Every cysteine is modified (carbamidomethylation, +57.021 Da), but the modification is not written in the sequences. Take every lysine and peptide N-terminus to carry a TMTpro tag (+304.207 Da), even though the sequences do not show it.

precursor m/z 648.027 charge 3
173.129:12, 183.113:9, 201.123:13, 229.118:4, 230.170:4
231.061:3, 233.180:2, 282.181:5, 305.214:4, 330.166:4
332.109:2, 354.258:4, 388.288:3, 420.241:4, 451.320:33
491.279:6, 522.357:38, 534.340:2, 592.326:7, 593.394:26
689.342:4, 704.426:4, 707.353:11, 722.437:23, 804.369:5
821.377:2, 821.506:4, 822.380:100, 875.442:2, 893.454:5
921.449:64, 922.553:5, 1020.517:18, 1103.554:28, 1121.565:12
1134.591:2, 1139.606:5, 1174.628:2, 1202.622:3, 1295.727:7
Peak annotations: 173.129 int(VT-CO); 183.113 int(VT-H2O); 201.123 int(VT); 229.118 int(VE); 231.061 int(DD); 305.214 cleaved tag; 330.166 int(TVE); 332.109 int(TDD); 420.241 b1; 451.320 y1; 491.279 b2; 522.357 y2; 592.326 b3; 593.394 y3; 689.342 b4-H2O; 704.426 y4-H2O; 707.353 b4; 722.437 y4; 804.369 b5-H2O; 821.506 y5; 822.380 b5; 893.454 a6; 921.449 b6; 922.553 y6; 1020.517 b7; 1103.554 b8-H2O; 1121.565 b8; 1202.622 b9-H2O
Possible sequences: {"DATDDVVTVEAAK": "99%"}
Molecular formula: C71[13C]14H142N16[15N]4O30 | Source protein: Isocitrate dehydrogenase [NADP] (IDH1, A0A9F2QTM8) | Position in protein: 50-62 | Species: Python bivittatus | Observed mass: 1941.059 Da | Residues whose order the peaks leave open: none

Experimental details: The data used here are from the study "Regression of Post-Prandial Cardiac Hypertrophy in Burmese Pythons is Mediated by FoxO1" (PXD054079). Sampled organism(s): Python bivittatus. Recorded for this sample: material: heart ventricle tissue; mixed: pooled feeding timepoints (TMT multiplex). Digestion of the proteins employed trypsin. Measurements were performed with Q Exactive HF-X as the instrument. Fragment peaks have been charge-reduced to 1+ wherever their charge could be determined.